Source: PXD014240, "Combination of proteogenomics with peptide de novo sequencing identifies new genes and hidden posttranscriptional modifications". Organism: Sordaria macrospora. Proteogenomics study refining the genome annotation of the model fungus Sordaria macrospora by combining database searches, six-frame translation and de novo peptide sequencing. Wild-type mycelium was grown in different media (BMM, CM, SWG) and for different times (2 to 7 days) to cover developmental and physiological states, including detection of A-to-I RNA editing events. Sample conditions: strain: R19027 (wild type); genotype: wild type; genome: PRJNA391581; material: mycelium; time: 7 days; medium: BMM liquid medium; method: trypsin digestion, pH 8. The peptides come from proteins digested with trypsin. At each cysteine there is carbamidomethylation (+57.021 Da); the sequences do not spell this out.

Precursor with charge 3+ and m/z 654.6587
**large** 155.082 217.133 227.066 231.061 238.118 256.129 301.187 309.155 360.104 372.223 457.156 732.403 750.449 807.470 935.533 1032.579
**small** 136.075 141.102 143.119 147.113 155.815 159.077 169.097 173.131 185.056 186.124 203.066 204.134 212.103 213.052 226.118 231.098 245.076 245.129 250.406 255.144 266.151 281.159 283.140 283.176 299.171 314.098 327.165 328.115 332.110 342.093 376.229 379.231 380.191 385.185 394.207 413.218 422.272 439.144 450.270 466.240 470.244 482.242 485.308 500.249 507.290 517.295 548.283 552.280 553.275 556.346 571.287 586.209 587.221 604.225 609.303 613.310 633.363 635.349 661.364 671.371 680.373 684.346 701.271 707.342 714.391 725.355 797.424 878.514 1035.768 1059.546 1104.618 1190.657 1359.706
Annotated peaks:
* 147.113 = y1
* 204.134 = y2
* 301.187 = y3
* 372.223 = y4
* 485.308 = y5
* 556.346 = y6
* 750.449 = y8
* 807.470 = y9
* 878.514 = y10
* 935.533 = y11
* 1032.579 = y12
* 1190.657 = y14
* 245.076 = b2
* 360.104 = b3
* 457.156 = b4
* 604.225 = b5
* 701.271 = b6
* 186.124 = y2-H2O
* 283.176 = y3-H2O
* 227.066 = b2-H2O
* 342.093 = b3-H2O
* 439.144 = b4-H2O
* 586.209 = b5-H2O
* 332.110 = a3
* 141.102 = internal PA-CO
* 155.082 = internal PG
* 159.077 = internal AS
* 169.097 = internal PA
* 203.066 = internal DD-CO
* 217.133 = internal PF-CO
* 226.118 = internal APG
* 231.061 = internal DD
* 238.118 = internal PAS-H2O
* 245.129 = internal PF
* 256.129 = internal PAS
* 266.151 = internal PPA
* 283.140 = internal PGAG
* 327.165 = internal PASA
* 328.115 = internal DDP
* 379.231 = internal PPAL
* 380.191 = internal PGAGP
* 413.218 = internal PFPA
* 450.270 = internal PPALA
* 500.249 = internal PFPAS
* 507.290 = internal PALAPG
* 571.287 = internal PFPASA
Likeliest peptide: (ac)-SDDPFPASAPGAGPPALAPGK
Match confidence: 0.99
Alternatives: none in contention
PTMs: acetylation on the N-terminus | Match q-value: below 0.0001 | From protein: Myb/SANT-like domain-containing protein (SMACR_05640, A0A8S8ZQH6) | Location: 2-22 | Protein's organism: Sordaria macrospora | Residues whose order the peaks leave open: S1-D2, S8-A9